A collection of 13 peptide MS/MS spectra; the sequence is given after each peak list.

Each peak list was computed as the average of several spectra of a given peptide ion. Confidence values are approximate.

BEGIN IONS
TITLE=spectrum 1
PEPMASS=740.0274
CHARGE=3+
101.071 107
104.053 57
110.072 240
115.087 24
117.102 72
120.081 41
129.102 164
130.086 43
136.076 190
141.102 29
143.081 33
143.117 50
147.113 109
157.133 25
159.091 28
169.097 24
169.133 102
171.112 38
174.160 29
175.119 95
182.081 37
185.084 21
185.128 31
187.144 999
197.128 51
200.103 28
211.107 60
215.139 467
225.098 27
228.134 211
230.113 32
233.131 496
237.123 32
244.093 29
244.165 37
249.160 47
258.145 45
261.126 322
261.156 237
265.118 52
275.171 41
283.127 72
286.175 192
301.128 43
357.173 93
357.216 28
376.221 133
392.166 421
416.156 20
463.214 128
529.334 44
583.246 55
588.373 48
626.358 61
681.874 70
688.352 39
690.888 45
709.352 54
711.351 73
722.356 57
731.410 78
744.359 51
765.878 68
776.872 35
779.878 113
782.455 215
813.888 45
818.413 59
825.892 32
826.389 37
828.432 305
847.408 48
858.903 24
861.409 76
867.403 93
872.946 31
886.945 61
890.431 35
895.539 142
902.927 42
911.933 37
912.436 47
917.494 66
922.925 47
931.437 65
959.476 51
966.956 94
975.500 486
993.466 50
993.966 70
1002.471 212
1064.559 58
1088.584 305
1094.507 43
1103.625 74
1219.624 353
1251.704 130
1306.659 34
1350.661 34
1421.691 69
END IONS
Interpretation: TLAAQFNRPGHDIVDHYTY
ID confidence: confident, 99%
Elemental formula: C100H144N28O30; Cleavages seen: 9 of 18
Fragment annotation: 182.081 y1, 283.127 y2, 583.246 y4, 867.403 y14 2+, 931.437 y15 2+, 966.956 y16 2+, 1002.471 y17 2+, 215.139 b2, 286.175 b3, 357.216 b4, 711.351 b13 2+, 818.413 b15 2+, 886.945 b16 2+, 265.118 y2-H2O, 858.903 y14-NH3 2+, 922.925 y15-NH3 2+, 993.466 y17-H2O 2+, 993.966 y17-NH3 2+, 197.128 b2-H2O, 959.476 b17-H2O 2+, 187.144 a2, 416.156 int(DHY), 101.071 immonium Q, 110.072 immonium H, 120.081 immonium F, 136.076 immonium Y

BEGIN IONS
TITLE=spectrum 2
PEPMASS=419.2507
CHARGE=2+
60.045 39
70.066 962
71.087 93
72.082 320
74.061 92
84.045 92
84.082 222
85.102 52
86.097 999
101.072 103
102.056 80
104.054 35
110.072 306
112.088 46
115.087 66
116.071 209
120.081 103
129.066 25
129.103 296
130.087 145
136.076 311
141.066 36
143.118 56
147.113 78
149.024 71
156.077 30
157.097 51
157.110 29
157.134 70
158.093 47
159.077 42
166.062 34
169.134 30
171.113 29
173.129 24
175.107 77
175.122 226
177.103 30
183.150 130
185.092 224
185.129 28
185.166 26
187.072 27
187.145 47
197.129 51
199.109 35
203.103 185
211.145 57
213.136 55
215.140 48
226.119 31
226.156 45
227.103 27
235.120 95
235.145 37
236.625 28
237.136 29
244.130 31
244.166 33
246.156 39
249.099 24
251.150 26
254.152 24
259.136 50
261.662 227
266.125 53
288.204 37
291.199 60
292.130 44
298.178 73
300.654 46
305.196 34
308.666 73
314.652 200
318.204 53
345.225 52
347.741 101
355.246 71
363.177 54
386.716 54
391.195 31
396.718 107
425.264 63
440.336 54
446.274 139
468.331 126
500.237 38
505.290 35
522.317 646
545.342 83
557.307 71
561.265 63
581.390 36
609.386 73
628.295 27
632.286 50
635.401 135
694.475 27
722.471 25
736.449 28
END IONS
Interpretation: TTLPHIR
ID confidence: confident, 99%
Elemental formula: C37H64N12O10; Cleavages seen: 6 of 6
Fragment annotation: 175.122 y1, 288.204 y2, 425.264 y3, 522.317 y4, 261.662 y4 2+, 635.401 y5, 318.204 y5 2+, 736.449 y6, 203.103 b2, 157.110 y1-H2O, 158.093 y1-NH3, 505.290 y4-NH3, 185.092 b2-H2O, 298.178 b3-H2O, 74.061 a1, 175.107 a2, 183.150 int(LP-CO), 187.145 int(TL-CO), 197.129 int(TL-H2O), 211.145 int(LP), 215.140 int(TL), 235.120 int(PH), 251.150 int(HI), 70.066 immonium P, 86.097 immonium L/I, 110.072 immonium H, 112.088 immonium R-NH3

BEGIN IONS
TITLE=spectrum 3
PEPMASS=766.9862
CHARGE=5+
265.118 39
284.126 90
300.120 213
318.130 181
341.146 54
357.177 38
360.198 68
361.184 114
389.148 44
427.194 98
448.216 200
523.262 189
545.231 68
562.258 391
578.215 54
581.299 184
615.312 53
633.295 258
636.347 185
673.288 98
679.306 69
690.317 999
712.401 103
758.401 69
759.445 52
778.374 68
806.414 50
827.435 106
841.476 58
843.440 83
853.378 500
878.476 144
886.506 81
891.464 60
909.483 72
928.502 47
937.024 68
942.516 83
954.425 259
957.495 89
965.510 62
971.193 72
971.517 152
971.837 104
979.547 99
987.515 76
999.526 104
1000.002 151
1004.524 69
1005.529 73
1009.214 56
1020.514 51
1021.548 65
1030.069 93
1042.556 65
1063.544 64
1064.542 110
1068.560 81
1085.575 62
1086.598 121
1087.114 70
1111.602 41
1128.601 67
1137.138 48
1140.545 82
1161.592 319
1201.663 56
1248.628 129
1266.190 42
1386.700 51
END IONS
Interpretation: TSEMEQTLWNSIDRLSSLKPKFVSVTYGANSGER
ID confidence: probable, 90%
Elemental formula: C166H264N46O56S; Cleavages seen: 13 of 33
Fragment annotation: 361.184 y3, 448.216 y4, 562.258 y5, 633.295 y6, 690.317 y7, 853.378 y8, 427.194 y8 2+, 954.425 y9, 1140.545 y11, 806.414 y15 2+, 971.193 y26 3+, 1042.556 y28 3+, 318.130 b3, 578.215 b5, 545.231 y5-NH3, 673.288 y7-NH3, 1005.529 y19-NH3 2+, 300.120 b3-H2O, 265.118 int(TY), 389.148 int(MEQ), 971.517 y26 3+ iso1, 971.837 y26 3+ iso2

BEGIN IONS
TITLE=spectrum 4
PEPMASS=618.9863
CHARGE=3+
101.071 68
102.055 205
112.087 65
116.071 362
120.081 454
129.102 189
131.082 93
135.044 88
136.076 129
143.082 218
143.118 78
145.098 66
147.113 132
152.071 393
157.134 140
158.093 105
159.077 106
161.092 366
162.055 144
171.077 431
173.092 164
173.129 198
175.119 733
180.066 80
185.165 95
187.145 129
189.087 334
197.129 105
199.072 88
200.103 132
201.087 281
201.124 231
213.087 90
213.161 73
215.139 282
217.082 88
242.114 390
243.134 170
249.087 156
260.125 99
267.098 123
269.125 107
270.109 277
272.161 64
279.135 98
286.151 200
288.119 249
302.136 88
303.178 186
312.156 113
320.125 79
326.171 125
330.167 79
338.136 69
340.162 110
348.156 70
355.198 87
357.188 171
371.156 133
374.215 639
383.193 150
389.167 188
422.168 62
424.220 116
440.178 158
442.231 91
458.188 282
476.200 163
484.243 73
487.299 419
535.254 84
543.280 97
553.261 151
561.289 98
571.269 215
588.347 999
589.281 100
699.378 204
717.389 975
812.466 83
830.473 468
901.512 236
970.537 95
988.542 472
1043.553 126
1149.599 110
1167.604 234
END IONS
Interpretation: STAESIVY(ox)SALETLAQR
ID confidence: confident, 99%
Elemental formula: C79H131N21O30; Cleavages seen: 15 of 16
Fragment annotation: 175.119 y1, 303.178 y2, 374.215 y3, 487.299 y4, 588.347 y5, 717.389 y6, 830.473 y7, 901.512 y8, 988.542 y9, 1167.604 y10, 189.087 b2, 260.125 b3, 389.167 b4, 476.200 b5, 589.281 b6, 158.093 y1-NH3, 286.151 y2-NH3, 357.188 y3-NH3, 699.378 y6-H2O, 812.466 y7-H2O, 970.537 y9-H2O, 1149.599 y10-H2O, 171.077 b2-H2O, 242.114 b3-H2O, 371.156 b4-H2O, 458.188 b5-H2O, 571.269 b6-H2O, 161.092 a2, 561.289 a6, 131.082 int(SA-CO), 145.098 int(TA-CO), 159.077 int(SA), 173.092 int(TA), 173.129 int(SI-CO), 185.165 int(IV-CO), 187.145 int(TL-CO), 197.129 int(TL-H2O), 199.072 int(ES-H2O), 200.103 int(AQ), 201.087 int(AE), 201.124 int(SI), 213.161 int(IV), 215.139 int(TL), 217.082 int(ES), 243.134 int(LE), 249.087 int(Y(ox)S-H2O), 267.098 int(Y(ox)S), 270.109 int(AES-H2O), 272.161 int(SAL), 279.135 int(VY(ox)), 288.119 int(AES), 302.136 int(TAE), 312.156 int(ESI-H2O), 320.125 int(Y(ox)SA-H2O), 330.167 int(ESI), 338.136 int(Y(ox)SA), 101.071 immonium Q, 102.055 immonium E, 112.087 immonium R-NH3, 136.076 immonium Y

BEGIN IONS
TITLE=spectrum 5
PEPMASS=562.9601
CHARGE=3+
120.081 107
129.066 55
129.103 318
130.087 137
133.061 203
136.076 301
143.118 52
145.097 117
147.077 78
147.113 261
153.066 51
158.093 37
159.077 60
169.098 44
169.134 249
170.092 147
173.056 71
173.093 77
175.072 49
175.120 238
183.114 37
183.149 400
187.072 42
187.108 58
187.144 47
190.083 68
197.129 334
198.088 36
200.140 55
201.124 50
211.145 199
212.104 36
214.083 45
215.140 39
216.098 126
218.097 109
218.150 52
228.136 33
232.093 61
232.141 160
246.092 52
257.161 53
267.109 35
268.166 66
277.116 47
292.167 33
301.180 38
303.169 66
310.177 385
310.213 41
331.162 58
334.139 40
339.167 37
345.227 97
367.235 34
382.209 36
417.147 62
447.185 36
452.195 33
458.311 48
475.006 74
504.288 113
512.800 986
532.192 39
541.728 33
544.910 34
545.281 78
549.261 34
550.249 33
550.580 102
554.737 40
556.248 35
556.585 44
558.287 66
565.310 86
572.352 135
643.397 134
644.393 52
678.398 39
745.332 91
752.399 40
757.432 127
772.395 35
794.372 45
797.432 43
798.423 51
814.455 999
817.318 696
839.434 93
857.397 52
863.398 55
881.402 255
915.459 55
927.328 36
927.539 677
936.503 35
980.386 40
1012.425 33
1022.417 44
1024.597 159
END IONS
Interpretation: SSGVLTNIDNKPALSGN
ID confidence: probable, 90%
Elemental formula: C70H119N21O27; Cleavages seen: 8 of 16
Fragment annotation: 133.061 y1, 190.083 y2, 277.116 y3, 558.287 y6, 915.459 y9, 175.072 b2, 232.093 b3, 331.162 b4, 173.056 y2-NH3, 214.083 b3-H2O, 147.077 a2, 303.169 a4

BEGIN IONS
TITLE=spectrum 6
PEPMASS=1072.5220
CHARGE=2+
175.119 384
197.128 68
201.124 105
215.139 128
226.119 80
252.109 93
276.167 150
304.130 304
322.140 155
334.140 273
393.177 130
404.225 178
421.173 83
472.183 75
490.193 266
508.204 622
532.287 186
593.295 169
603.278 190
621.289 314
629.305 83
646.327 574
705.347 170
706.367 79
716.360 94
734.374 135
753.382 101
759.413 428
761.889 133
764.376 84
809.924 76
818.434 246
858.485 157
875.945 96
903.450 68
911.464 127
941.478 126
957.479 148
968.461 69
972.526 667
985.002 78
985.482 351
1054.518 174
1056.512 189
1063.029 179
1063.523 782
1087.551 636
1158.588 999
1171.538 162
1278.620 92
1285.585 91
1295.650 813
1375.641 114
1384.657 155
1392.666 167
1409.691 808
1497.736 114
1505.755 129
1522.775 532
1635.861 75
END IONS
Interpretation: SSFADILN(deam)HADNVINQQTR
ID confidence: confident, 99%
Elemental formula: C90H142N28O33; Cleavages seen: 16 of 18
Fragment annotation: 175.119 y1, 276.167 y2, 404.225 y3, 532.287 y4, 646.327 y5, 759.413 y6, 858.485 y7, 972.526 y8, 1087.551 y9, 1158.588 y10, 1295.650 y11, 322.140 b3, 393.177 b4, 508.204 b5, 621.289 b6, 734.374 b7, 629.305 y5-NH3, 1278.620 y11-NH3, 1392.666 y12-H2O, 1505.755 y13-H2O, 753.382 y13-H2O 2+, 809.924 y14-H2O 2+, 903.450 y16-NH3 2+, 304.130 b3-H2O, 490.193 b5-H2O, 603.278 b6-H2O, 716.360 b7-H2O, 593.295 a6, 1063.523 precursor-H2O 2+, 334.140 int(FAD), 421.173 int(SFAD)

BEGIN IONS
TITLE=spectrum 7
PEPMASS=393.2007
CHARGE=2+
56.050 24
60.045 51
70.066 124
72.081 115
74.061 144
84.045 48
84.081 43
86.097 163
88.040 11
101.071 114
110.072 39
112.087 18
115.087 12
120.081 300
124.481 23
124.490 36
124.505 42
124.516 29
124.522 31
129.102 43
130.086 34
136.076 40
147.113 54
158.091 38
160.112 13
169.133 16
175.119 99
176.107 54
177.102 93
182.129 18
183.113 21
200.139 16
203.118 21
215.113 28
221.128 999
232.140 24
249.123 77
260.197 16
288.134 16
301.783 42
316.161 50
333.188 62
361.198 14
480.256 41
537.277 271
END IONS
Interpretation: TFGFTGR
ID confidence: confident, 99%
Elemental formula: C36H52N10O10; Cleavages seen: 5 of 6
Fragment annotation: 175.119 y1, 232.140 y2, 333.188 y3, 480.256 y4, 537.277 y5, 249.123 b2, 158.091 y1-NH3, 215.113 y2-NH3, 316.161 y3-NH3, 288.134 b3-H2O, 74.061 a1, 221.128 a2, 112.087 immonium R-NH3, 120.081 immonium F

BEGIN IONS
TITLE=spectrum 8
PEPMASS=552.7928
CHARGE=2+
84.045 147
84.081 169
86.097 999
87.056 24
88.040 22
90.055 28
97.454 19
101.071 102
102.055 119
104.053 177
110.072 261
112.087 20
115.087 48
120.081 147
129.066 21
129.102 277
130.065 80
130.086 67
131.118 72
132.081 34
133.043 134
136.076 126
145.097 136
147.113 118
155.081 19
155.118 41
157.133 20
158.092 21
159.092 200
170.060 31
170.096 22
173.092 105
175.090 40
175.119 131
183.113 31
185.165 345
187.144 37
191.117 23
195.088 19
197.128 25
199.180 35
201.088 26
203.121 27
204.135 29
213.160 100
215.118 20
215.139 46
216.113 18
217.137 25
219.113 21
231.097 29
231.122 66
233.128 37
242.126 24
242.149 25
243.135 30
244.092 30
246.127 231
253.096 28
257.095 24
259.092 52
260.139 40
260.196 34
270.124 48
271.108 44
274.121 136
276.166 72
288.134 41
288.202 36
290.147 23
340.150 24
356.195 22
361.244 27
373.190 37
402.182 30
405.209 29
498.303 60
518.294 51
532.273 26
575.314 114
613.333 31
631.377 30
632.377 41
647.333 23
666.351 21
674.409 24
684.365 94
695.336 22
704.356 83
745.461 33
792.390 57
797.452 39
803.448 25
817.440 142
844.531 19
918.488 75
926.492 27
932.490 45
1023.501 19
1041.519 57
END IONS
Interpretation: TAEETAELLK
ID confidence: probable, 95%
Elemental formula: C47H81N11O19; Cleavages seen: 5 of 9
Fragment annotation: 147.113 y1, 260.196 y2, 674.409 y6, 803.448 y7, 932.490 y8, 173.092 b2, 129.102 y1-H2O, 130.086 y1-NH3, 155.081 b2-H2O, 145.097 a2, 84.045 immonium E-H2O, 84.081 immonium K-NH3, 86.097 immonium L/I, 102.055 immonium E
Another precursor seems to contribute: WTLEGIETR, 2+, precursor 552.79. Ions: 175.119 y1, 276.166 y2, 288.134 b2, 405.209 y3, 518.294 y4, 575.314 y5, 704.356 y6, 817.440 y7, 918.488 y8

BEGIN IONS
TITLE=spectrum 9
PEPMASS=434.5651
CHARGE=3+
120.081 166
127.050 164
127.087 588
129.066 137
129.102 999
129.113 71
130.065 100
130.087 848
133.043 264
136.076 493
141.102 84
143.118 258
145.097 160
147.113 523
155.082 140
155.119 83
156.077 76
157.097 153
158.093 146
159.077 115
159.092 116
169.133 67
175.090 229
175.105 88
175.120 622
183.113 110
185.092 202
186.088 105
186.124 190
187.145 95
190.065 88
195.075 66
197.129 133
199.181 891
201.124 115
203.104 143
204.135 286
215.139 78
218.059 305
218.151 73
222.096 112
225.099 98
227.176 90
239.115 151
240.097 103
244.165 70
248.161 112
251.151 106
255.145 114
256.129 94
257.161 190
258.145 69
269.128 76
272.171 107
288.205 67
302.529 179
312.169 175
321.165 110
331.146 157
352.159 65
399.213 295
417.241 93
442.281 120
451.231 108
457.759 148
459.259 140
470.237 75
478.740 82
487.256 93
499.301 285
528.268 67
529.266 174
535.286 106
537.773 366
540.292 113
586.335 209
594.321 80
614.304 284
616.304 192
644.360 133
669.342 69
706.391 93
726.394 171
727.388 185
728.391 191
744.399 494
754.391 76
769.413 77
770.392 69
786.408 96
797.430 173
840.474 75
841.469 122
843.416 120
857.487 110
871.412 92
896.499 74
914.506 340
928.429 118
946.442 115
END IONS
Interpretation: TTAGGVATGSGLGPR
ID confidence: confident, 99%
Elemental formula: C53H92N18O20; Cleavages seen: 9 of 14
Fragment annotation: 175.120 y1, 272.171 y2, 442.281 y4, 499.301 y5, 586.335 y6, 744.399 y8, 914.506 y10, 457.759 y10 2+, 203.104 b2, 487.256 b6, 158.093 y1-NH3, 255.145 y2-NH3, 312.169 y3-NH3, 726.394 y8-H2O, 727.388 y8-NH3, 797.430 y9-H2O, 399.213 y9-H2O 2+, 896.499 y10-H2O, 185.092 b2-H2O, 256.129 b3-H2O, 459.259 a6, 186.088 int(AGG), 258.145 int(SGL), 129.113 immonium R

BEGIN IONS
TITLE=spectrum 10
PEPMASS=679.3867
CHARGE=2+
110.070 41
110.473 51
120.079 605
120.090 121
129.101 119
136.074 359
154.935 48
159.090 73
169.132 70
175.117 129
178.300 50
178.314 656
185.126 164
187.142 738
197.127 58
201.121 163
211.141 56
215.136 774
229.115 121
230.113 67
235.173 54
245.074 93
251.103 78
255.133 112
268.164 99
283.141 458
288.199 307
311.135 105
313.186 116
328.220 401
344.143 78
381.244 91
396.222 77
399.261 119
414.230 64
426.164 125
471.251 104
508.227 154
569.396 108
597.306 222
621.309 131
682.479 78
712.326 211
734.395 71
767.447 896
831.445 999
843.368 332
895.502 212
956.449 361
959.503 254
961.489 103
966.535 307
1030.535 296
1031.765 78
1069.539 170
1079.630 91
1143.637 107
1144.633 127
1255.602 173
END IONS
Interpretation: TLLAQPLLWM(ox)R
ID confidence: confident, 98%
Elemental formula: C63H104N16O15S; Cleavages seen: 8 of 10
Fragment annotation: 175.117 y1, 508.227 y3, 621.309 y4, 734.395 y5, 831.445 y6, 959.503 y7, 1030.535 y8, 1143.637 y9, 215.136 b2, 328.220 b3, 399.261 b4, 767.447 y6-CH4SO, 895.502 y7-CH4SO, 966.535 y8-CH4SO, 1079.630 y9-CH4SO, 197.127 b2-H2O, 381.244 b4-H2O, 187.142 a2, 313.186 int(LAQ), 159.090 immonium W, 1144.633 y9 iso1

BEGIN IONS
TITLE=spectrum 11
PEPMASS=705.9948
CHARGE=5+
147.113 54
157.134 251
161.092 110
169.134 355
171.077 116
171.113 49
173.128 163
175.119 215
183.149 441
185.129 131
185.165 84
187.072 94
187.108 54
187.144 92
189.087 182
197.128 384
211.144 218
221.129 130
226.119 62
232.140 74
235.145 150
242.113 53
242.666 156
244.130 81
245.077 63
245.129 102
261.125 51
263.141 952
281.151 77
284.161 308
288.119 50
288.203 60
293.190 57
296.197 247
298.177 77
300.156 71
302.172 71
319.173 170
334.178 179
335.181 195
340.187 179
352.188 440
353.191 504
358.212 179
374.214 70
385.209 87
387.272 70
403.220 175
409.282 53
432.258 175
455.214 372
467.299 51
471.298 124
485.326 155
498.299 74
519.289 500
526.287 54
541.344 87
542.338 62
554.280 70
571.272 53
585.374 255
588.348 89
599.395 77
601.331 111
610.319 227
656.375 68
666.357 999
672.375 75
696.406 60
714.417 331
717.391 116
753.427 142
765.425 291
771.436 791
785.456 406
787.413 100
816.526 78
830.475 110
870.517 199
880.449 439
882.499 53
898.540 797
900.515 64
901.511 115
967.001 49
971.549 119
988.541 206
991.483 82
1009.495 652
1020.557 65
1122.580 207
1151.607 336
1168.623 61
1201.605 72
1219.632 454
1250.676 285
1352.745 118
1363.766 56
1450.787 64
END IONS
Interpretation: STLTPVVISNMDEIKELIKLSGSVTVGETPVIR
ID confidence: probable, 90%
Elemental formula: C155H269N39O51S; Cleavages seen: 11 of 32
Fragment annotation: 175.119 y1, 288.203 y2, 387.272 y3, 242.666 y4 2+, 585.374 y5, 293.190 y5 2+, 714.417 y6, 771.436 y7, 971.549 y9, 189.087 b2, 302.172 b3, 403.220 b4, 467.299 y4-NH3, 696.406 y6-H2O, 753.427 y7-H2O, 171.077 b2-H2O, 284.161 b3-H2O, 385.209 b4-H2O, 161.092 a2, 226.119 int(GSV-H2O), 244.130 int(GSV), 288.119 int(GET), 296.197 int(PVV), 298.177 int(TPV), 409.282 int(PVVI)

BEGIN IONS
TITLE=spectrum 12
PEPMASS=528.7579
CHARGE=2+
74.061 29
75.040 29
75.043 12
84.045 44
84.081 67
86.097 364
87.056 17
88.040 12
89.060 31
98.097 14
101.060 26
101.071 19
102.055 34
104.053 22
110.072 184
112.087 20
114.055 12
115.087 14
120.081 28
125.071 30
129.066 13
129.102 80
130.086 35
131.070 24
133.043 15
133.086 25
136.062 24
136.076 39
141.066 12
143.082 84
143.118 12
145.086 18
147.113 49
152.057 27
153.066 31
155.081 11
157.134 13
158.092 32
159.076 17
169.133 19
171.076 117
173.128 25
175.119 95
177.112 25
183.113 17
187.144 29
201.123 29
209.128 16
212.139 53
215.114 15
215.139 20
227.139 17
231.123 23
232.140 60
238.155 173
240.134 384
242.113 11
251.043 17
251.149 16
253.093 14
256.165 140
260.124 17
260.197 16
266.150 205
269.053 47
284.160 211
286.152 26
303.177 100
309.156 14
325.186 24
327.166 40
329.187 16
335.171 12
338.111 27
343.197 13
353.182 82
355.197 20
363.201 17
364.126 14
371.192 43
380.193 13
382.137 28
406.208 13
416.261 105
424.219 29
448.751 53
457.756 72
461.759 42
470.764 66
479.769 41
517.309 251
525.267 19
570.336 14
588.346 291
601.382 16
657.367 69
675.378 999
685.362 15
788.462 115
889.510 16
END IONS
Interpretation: S(ph)TLSATLAGR
ID confidence: probable, 85%
Competing matches: ST(ph)LSATLAGR [unlikely, 15%]
Same sequence; the site is what is uncertain.
Elemental formula: C40H74N13O18P; Cleavages seen: 9 of 9
Fragment annotation (first sequence): 175.119 y1, 232.140 y2, 303.177 y3, 416.261 y4, 517.309 y5, 588.346 y6, 675.378 y7, 788.462 y8, 889.510 y9, 269.053 b2, 382.137 b3, 158.092 y1-NH3, 215.114 y2-NH3, 286.152 y3-NH3, 570.336 y6-H2O, 657.367 y7-H2O, 329.187 y7-H2O 2+, 171.076 b2-H3PO4, 251.043 b2-H2O, 284.160 b3-H3PO4, 364.126 b3-H2O, 371.192 b4-H3PO4, 479.769 precursor-H3PO4 2+, 101.071 int(AG-CO), 129.066 int(AG), 141.066 int(SA-H2O), 159.076 int(SA), 173.128 int(LS-CO), 183.113 int(LS-H2O), 187.144 int(TL-CO), 201.123 int(LS), 215.139 int(TL), 242.113 int(SAT-H2O), 260.124 int(SAT), 343.197 int(TLAG), 74.061 immonium T, 86.097 immonium L/I, 112.087 immonium R-NH3

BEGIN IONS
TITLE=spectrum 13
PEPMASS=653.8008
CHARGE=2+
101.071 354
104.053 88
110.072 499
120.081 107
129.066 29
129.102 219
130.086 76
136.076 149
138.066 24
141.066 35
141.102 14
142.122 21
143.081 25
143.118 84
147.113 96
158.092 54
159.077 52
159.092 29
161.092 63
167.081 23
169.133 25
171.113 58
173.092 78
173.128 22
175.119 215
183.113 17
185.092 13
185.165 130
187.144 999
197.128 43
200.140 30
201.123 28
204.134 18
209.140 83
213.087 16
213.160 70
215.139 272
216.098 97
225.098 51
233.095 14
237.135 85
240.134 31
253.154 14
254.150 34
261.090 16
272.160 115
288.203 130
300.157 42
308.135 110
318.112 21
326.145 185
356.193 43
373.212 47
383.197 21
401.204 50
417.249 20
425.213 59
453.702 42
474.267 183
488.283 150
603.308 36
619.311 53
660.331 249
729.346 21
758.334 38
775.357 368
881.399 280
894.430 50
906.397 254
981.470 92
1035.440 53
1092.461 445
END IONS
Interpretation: TLGEMN(deam)GDAELR
ID confidence: confident, 99%
Elemental formula: C52H87N15O22S; Cleavages seen: 10 of 11
Fragment annotation: 175.119 y1, 288.203 y2, 417.249 y3, 488.283 y4, 603.308 y5, 660.331 y6, 775.357 y7, 906.397 y8, 453.702 y8 2+, 1035.440 y9, 1092.461 y10, 215.139 b2, 272.160 b3, 401.204 b4, 158.092 y1-NH3, 758.334 y7-NH3, 197.128 b2-H2O, 254.150 b3-H2O, 383.197 b4-H2O, 187.144 a2, 373.212 a4, 143.118 int(LG-CO), 171.113 int(LG), 233.095 int(EM-CO), 261.090 int(EM), 300.157 int(LGE), 318.112 int(GEM), 104.053 immonium M

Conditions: The analysed material came from Escherichia coli. Fragmentation technique: HCD.